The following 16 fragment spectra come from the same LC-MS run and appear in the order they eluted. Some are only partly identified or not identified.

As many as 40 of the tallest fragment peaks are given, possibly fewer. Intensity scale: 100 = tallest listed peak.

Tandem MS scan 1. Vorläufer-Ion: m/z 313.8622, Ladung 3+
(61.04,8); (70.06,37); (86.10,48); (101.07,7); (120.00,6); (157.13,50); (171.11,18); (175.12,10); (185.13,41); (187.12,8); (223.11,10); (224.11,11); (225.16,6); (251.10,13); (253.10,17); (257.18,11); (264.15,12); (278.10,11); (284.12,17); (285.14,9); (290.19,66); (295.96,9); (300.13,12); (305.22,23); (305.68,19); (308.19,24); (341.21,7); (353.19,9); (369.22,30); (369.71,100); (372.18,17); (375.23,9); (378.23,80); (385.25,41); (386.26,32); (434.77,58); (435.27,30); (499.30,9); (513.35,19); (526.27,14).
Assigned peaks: {"immonium P": 70.06, "immonium L/I": 86.10, "immonium Q": 101.07, "a2": 157.13, "y1": 175.12, "b2": 185.13, "y4++": 257.18, "y7+++": 290.19, "precursor-NH3+++": 308.19, "y6-NH3++": 369.71, "y6++": 378.23, "y3": 385.25, "y7++": 434.77, "y4": 513.35}
Match: ALQNKPLR - possible
Measured neutral mass: 938.565 Da

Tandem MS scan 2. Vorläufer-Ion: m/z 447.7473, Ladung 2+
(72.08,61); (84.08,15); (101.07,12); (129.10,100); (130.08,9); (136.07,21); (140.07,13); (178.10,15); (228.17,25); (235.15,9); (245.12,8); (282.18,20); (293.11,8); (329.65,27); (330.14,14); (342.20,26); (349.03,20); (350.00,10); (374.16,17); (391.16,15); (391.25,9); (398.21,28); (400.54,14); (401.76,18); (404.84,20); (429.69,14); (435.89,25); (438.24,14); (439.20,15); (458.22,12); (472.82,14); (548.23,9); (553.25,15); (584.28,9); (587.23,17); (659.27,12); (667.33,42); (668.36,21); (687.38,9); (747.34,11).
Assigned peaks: none
Match: not identified
Measured neutral mass: 893.480 Da

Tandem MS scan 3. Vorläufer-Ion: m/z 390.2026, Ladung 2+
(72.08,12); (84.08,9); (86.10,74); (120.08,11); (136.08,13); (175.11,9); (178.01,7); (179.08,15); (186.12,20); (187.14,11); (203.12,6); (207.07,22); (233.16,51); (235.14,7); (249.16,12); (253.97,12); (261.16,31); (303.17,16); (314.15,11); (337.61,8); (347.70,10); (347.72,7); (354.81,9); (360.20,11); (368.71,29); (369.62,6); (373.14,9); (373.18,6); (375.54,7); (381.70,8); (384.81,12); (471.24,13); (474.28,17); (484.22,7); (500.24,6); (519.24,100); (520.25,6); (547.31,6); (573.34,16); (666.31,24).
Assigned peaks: none
Match: unidentified
Measured neutral mass: 778.391 Da

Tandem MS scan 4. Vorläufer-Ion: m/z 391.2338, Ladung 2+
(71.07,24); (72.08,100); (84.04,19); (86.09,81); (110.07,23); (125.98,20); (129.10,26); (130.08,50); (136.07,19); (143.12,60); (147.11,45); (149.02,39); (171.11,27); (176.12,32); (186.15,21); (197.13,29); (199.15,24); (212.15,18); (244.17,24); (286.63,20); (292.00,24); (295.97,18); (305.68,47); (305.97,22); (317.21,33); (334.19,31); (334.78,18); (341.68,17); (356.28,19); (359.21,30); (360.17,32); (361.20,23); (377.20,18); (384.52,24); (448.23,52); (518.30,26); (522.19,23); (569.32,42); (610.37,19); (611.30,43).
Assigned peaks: none
Match: no confident match
Measured neutral mass: 780.453 Da

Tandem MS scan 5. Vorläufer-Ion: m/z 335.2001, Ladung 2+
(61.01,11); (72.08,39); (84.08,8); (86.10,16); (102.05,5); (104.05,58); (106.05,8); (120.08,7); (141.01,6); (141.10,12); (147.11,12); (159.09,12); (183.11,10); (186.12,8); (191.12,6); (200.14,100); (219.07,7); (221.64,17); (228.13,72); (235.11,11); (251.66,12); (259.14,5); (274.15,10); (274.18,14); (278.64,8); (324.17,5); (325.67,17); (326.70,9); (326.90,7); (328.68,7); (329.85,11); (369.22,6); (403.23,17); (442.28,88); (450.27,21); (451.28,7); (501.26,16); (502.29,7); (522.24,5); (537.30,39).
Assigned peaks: none
Match: no peptide assigned
Measured neutral mass: 668.386 Da

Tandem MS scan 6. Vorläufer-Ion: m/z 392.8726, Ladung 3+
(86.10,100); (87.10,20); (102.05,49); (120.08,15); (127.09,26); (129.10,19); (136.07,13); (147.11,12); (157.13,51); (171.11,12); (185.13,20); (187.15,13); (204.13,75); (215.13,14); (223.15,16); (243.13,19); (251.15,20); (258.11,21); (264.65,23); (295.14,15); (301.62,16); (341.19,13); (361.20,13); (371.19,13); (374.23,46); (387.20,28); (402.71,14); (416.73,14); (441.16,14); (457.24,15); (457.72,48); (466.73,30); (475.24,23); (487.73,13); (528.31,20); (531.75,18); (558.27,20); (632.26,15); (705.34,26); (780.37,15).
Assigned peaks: none
Match: no peptide assigned
Measured neutral mass: 1175.596 Da

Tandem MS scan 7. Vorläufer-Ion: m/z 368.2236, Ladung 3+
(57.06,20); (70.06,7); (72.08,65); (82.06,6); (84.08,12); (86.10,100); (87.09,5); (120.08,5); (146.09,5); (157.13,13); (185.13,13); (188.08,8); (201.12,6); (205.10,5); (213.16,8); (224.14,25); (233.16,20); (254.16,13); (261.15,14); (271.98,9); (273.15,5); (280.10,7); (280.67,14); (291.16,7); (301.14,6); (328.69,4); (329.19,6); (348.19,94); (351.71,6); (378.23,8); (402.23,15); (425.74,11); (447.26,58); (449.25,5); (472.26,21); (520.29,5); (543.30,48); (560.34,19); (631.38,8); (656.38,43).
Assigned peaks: none
Match: no reliable match
Measured neutral mass: 1101.649 Da

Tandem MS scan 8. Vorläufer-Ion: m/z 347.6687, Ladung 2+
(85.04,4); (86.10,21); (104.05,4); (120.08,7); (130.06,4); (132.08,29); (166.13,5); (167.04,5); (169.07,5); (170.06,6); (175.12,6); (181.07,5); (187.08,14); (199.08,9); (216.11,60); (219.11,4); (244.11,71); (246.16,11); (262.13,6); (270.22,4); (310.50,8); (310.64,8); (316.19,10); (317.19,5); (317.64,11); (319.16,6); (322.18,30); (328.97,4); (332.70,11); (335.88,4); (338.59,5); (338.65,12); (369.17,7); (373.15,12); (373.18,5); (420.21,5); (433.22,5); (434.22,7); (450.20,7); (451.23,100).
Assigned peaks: none
Match: not identified
Measured neutral mass: 693.323 Da

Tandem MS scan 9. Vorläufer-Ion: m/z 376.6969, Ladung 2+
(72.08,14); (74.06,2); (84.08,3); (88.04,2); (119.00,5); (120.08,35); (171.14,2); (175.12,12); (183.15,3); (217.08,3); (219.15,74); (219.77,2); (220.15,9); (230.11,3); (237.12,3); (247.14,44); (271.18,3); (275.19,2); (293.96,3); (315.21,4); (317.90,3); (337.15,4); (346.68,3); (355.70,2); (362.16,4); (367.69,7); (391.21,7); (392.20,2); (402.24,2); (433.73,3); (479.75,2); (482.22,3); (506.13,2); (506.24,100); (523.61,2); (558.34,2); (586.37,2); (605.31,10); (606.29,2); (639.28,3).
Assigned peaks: none
Match: no confident match
Measured neutral mass: 751.379 Da

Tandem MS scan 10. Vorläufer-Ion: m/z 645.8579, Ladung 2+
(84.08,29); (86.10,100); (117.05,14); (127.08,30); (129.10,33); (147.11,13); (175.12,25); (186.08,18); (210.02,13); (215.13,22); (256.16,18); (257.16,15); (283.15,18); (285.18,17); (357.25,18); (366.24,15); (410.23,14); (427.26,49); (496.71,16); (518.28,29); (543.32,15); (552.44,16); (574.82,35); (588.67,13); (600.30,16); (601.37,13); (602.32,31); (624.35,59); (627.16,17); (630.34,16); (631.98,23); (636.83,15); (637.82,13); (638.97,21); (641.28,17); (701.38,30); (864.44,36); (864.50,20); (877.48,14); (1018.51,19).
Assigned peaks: none
Match: no peptide assigned
Measured neutral mass: 1289.701 Da

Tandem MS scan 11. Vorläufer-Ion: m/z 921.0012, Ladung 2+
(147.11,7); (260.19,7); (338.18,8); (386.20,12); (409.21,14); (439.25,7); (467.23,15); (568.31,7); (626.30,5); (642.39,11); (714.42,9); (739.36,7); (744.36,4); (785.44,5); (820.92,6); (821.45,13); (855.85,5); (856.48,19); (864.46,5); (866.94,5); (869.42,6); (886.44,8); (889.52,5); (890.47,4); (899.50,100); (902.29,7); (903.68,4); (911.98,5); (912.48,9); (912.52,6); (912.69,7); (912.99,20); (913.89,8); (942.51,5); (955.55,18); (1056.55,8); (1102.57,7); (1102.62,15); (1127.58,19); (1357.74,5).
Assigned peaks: none
Match: no confident match
Measured neutral mass: 1839.988 Da

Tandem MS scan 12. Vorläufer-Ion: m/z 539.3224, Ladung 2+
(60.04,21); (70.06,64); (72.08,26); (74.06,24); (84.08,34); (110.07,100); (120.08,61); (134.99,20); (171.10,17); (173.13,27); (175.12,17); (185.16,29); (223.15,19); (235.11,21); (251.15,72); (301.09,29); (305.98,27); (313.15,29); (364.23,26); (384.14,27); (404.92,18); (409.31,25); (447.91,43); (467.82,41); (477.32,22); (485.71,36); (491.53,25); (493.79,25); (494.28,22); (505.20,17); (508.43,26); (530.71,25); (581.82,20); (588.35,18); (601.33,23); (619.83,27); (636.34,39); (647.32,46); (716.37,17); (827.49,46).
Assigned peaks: {"immonium P": 70.06, "immonium H": 110.07, "y1": 175.12, "b2": 251.15, "b3": 364.23, "b4": 477.32, "y5": 601.33, "y7": 827.49}
Match: HLLLPITDR - possible
Measured neutral mass: 1076.630 Da

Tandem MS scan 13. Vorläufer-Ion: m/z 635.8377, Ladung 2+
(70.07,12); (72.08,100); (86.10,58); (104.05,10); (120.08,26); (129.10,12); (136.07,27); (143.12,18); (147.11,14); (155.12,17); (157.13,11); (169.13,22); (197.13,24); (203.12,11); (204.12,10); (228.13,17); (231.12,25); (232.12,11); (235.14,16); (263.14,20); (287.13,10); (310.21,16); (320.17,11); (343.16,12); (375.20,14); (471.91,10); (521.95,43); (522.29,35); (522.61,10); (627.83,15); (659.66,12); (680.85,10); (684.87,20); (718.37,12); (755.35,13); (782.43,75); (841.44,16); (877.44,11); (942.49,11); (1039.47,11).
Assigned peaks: none
Match: no confident match
Measured neutral mass: 1269.661 Da

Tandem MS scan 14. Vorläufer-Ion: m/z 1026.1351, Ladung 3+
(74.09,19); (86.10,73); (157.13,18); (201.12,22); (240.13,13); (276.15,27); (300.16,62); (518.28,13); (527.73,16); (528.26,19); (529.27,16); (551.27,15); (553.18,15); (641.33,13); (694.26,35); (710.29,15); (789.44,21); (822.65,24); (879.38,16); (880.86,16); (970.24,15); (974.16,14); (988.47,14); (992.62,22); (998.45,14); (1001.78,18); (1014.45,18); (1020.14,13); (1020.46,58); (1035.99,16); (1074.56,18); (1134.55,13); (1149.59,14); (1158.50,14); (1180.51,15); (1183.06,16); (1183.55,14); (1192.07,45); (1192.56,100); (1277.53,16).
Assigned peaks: none
Match: unidentified
Measured neutral mass: 3075.383 Da

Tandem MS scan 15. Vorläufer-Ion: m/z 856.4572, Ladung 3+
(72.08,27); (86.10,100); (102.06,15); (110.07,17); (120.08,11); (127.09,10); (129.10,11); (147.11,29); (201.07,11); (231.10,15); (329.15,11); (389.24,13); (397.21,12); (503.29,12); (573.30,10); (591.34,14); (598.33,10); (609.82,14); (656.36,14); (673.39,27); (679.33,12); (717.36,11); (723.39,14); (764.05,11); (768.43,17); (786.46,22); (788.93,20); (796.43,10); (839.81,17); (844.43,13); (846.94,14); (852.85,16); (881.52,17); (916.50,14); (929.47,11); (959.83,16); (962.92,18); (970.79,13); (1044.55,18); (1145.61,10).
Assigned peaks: none
Match: none found
Measured neutral mass: 2566.350 Da

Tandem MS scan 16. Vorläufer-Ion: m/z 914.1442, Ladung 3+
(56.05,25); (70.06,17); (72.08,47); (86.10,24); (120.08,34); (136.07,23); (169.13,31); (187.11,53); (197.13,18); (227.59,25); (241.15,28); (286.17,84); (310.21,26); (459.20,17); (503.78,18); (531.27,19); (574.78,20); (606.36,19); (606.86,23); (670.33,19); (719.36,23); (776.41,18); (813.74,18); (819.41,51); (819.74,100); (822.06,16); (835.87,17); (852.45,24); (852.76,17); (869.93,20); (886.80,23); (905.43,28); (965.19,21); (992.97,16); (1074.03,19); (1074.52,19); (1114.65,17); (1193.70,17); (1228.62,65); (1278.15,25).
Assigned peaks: none
Match: no confident match
Measured neutral mass: 2739.411 Da

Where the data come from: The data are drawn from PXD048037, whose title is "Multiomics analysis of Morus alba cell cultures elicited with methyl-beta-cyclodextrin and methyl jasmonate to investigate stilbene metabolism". The sample was taken from Morus alba. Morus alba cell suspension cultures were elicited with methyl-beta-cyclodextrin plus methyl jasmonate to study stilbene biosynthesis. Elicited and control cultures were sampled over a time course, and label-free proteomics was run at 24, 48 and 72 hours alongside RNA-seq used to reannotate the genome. The proteins underwent trypsin digestion. Acquired on 6550 iFunnel Q-TOF LC/MS with CID.